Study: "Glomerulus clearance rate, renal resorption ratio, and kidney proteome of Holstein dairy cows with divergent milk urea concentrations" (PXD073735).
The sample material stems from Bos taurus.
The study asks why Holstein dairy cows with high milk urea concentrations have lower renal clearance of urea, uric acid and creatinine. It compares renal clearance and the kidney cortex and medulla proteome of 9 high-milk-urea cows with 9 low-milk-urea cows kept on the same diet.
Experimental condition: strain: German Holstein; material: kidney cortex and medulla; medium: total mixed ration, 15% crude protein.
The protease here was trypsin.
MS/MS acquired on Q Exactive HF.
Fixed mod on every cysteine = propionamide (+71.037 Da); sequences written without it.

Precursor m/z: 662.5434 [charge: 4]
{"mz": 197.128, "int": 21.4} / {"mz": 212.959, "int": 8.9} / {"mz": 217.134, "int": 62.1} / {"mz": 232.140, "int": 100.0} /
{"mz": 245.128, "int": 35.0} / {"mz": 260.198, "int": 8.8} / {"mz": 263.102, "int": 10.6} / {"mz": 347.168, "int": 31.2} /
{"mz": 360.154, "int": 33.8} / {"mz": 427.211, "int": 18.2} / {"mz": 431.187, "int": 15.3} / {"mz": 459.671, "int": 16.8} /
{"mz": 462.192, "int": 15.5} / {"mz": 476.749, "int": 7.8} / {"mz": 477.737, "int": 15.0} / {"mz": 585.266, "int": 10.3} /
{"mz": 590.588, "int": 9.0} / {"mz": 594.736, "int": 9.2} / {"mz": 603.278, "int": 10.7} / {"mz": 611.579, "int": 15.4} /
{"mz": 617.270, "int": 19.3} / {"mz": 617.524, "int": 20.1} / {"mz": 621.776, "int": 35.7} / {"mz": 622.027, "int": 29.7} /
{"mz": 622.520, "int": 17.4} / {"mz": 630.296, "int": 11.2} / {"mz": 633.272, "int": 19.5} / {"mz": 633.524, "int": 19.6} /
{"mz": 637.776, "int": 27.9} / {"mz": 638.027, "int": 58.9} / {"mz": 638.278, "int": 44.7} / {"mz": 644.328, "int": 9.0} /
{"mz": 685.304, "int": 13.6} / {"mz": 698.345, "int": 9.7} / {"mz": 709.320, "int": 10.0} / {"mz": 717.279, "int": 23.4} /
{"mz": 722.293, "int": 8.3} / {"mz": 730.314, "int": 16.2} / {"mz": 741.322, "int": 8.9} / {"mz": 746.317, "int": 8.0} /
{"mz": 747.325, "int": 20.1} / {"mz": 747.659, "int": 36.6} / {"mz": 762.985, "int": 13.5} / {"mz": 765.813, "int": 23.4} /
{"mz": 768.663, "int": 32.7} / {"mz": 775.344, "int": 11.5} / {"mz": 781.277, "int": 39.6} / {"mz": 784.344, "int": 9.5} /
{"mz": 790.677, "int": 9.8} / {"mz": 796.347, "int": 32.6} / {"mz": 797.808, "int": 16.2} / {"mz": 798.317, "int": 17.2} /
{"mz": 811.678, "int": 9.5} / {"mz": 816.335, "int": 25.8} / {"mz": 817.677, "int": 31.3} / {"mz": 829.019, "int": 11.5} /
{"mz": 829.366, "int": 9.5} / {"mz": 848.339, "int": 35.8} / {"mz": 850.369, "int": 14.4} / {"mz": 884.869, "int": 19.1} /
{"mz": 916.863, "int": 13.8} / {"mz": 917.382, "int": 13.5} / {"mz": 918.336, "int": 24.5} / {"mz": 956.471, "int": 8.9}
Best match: VPFDAATLHTSTAM(ox)AAQHGM(ox)DDDGR
Conf.: almost certain, 99%
Modifications: oxidation on M14 and oxidation on M20
Theoretical neutral mass: 2646.1439 Da
Share of listed intensity explained: 52%
Backbone bonds with an ion: 13 of 24
Ion assignments: 232.140 y2, 347.168 y3, 462.192 y4, 781.277 y7, 918.336 y8, 459.671 y8^2+, 594.736 y11^2+, 797.808 y15^2+, 848.339 y16^2+, 916.863 y17^2+, 611.579 y17^3+, 730.314 y21^3+, 768.663 y22^3+, 817.677 y23^3+, 637.776 y24^4+, 197.128 b2, 476.749 b9^2+, 717.279 y7-64, 765.813 y15-64^2+, 816.335 y16-64^2+, 884.869 y17-64^2+, 360.154 int(PFD), 603.278 int(PFDAAT), 638.027 y24^4+ isotope, 638.278 y24^4+ 2nd isotope